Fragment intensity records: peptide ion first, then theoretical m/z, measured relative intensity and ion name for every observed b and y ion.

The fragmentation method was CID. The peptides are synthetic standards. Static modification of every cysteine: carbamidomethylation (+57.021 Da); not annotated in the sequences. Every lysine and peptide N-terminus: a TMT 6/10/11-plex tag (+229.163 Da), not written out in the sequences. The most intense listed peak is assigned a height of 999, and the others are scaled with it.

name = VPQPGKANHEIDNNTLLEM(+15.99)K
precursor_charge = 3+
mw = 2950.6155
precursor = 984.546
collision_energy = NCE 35
> 1312.20 : 999 [y19++]
> 872.99 : 270 [b12++]
> 1199.64 : 189 [y17++]
> 1207.66 : 189 [y8]
> 329.24 : 162 [b1]
> 1215.16 : 135 [b18++]
> 758.94 : 108 [b10++]
> 815.48 : 108 [b11++]
> 1151.12 : 108 [y16++]
> 694.41 : 81 [b9++]
> 765.44 : 81 [y4]
> 930.01 : 81 [b13++]
> 523.31 : 54 [y2]
> 554.35 : 54 [b3]
> 652.35 : 54 [y3]
> 878.52 : 54 [y5]
> 1037.56 : 54 [b15++]
> 1093.61 : 54 [y7]
> 1322.68 : 54 [y9]
> 1435.77 : 54 [y10]
> 376.28 : 27 [y1]
> 625.88 : 27 [b8++]

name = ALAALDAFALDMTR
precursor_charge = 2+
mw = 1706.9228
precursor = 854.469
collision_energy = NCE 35
> 784.48 : 999 [b6]
> 924.46 : 959 [y8]
> 556.37 : 400 [b4]
> 407.21 : 350 [y3]
> 485.33 : 330 [b3]
> 1039.49 : 300 [y9]
> 1301.73 : 280 [b11]
> 414.29 : 270 [b2]
> 1294.65 : 270 [y12]
> 1223.61 : 260 [y11]
> 1152.57 : 220 [y10]
> 301.21 : 200 [b1]
> 1407.73 : 200 [y13]
> 669.45 : 180 [b5]
> 1073.62 : 140 [b9]
> 1002.58 : 130 [b8]
> 706.36 : 100 [y6]
> 1186.70 : 70 [b10]
> 522.23 : 50 [y4]
> 635.32 : 40 [y5]
> 1533.82 : 30 [b13]
> 855.51 : 20 [b7]
> 647.83 : 10 [y12++]
> 1432.77 : 10 [b12]

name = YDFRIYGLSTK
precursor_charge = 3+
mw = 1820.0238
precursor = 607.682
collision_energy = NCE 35
> 657.39 : 999 [y9++]
> 508.26 : 410 [b2]
> 564.36 : 70 [y3]
> 734.46 : 40 [y5]
> 406.22 : 30 [b4++]
> 477.32 : 30 [y2]
> 376.28 : 20 [y1]
> 393.23 : 20 [b1]
> 572.80 : 20 [b7++]
> 714.91 : 20 [y10++]
> 897.52 : 20 [y6]
> 1010.61 : 20 [y7]
> 544.29 : 10 [b6++]
> 629.35 : 10 [b8++]
> 677.44 : 10 [y4]

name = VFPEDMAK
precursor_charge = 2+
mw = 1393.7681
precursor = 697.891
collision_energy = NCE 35
> 919.48 : 999 [y6]
> 578.35 : 819 [y3]
> 817.43 : 689 [b5]
> 1066.54 : 649 [y7]
> 476.31 : 549 [b2]
> 329.24 : 450 [b1]
> 376.28 : 180 [y1]
> 447.31 : 110 [y2]
> 533.78 : 70 [y7++]
> 822.42 : 70 [y5]
> 1019.51 : 70 [b7]
> 948.47 : 60 [b6]
> 460.24 : 20 [y6++]
> 573.36 : 20 [b3]
> 693.38 : 20 [y4]
> 702.40 : 20 [b4]

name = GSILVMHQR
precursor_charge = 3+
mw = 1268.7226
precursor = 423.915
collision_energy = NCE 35
> 600.39 : 999 [b4]
> 571.28 : 949 [y4]
> 440.24 : 819 [y3]
> 487.31 : 659 [b3]
> 699.46 : 490 [b5]
> 670.35 : 390 [y5]
> 286.14 : 360 [y4++]
> 335.68 : 310 [y5++]
> 303.18 : 260 [y2]
> 220.62 : 230 [y3++]
> 830.50 : 130 [b6]
> 484.28 : 120 [b7++]
> 392.22 : 110 [y6++]
> 175.12 : 60 [y1]
> 548.31 : 60 [b8++]
> 374.22 : 40 [b2]
> 287.19 : 20 [b1]
> 492.28 : 20 [y8++]
> 783.43 : 20 [y6]

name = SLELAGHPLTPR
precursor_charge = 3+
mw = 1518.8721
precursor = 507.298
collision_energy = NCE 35
> 583.36 : 999 [y5]
> 800.47 : 400 [b6]
> 469.27 : 320 [b7++]
> 292.18 : 100 [y5++]
> 743.45 : 100 [b5]
> 559.33 : 80 [b3]
> 481.28 : 70 [y9++]
> 672.41 : 70 [b4]
> 486.30 : 60 [y4]
> 360.71 : 50 [y6++]
> 373.22 : 50 [y3]
> 937.53 : 50 [b7]
> 673.39 : 40 [b11++]
> 389.22 : 30 [y7++]
> 574.34 : 30 [b9++]
> 624.86 : 30 [b10++]
> 777.44 : 30 [y7]
> 272.17 : 20 [y2]
> 424.74 : 20 [y8++]
> 602.35 : 20 [y11++]
> 430.29 : 10 [b2]
> 517.80 : 10 [b8++]
> 720.42 : 10 [y6]

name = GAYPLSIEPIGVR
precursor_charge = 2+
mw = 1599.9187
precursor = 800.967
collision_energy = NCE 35
> 1080.64 : 999 [y10]
> 541.35 : 939 [y5]
> 1060.59 : 909 [b8]
> 521.29 : 629 [b3]
> 358.23 : 330 [b2]
> 1243.70 : 210 [y11]
> 870.50 : 150 [y8]
> 931.55 : 140 [b7]
> 1426.81 : 140 [b12]
> 670.39 : 110 [y6]
> 731.43 : 110 [b5]
> 783.47 : 110 [y7]
> 818.46 : 110 [b6]
> 287.19 : 100 [b1]
> 1270.72 : 80 [b10]
> 1314.74 : 60 [y12]
> 331.21 : 50 [y3]
> 983.59 : 50 [y9]
> 618.34 : 30 [b4]
> 1327.75 : 30 [b11]
> 492.30 : 20 [y9++]
> 622.36 : 20 [y11++]
> 444.29 : 10 [y4]
> 657.87 : 10 [y12++]

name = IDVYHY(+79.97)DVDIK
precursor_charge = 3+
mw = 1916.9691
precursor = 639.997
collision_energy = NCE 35
> 608.27 : 999 [b7++]
> 715.32 : 779 [b9++]
> 604.39 : 410 [y3]
> 489.36 : 380 [y2]
> 376.28 : 270 [y1]
> 550.75 : 270 [b6++]
> 720.41 : 270 [b4]
> 429.24 : 220 [b5++]
> 730.85 : 190 [y9++]
> 458.28 : 180 [b2]
> 599.79 : 180 [y7++]
> 818.48 : 160 [y5]
> 657.80 : 150 [b8++]
> 703.46 : 150 [y4]
> 1061.51 : 100 [y6]
> 557.35 : 70 [b3]
> 771.86 : 60 [b10++]
> 857.47 : 50 [b5]
> 681.32 : 40 [y8++]
> 788.37 : 30 [y10++]
> 343.25 : 20 [b1]

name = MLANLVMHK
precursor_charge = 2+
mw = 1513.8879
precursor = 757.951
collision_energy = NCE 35
> 871.53 : 999 [b6]
> 644.38 : 949 [y3]
> 513.33 : 729 [y2]
> 1002.57 : 689 [b7]
> 772.46 : 639 [b5]
> 376.28 : 629 [y1]
> 659.37 : 619 [b4]
> 743.44 : 619 [y4]
> 1041.61 : 519 [y7]
> 970.57 : 440 [y6]
> 361.21 : 420 [b1]
> 474.29 : 420 [b2]
> 545.33 : 420 [b3]
> 1154.69 : 380 [y8]
> 1139.63 : 260 [b8]
> 856.53 : 230 [y5]
> 577.85 : 80 [y8++]
> 485.79 : 30 [y6++]
> 570.32 : 20 [b8++]
> 428.77 : 10 [y5++]
> 521.31 : 10 [y7++]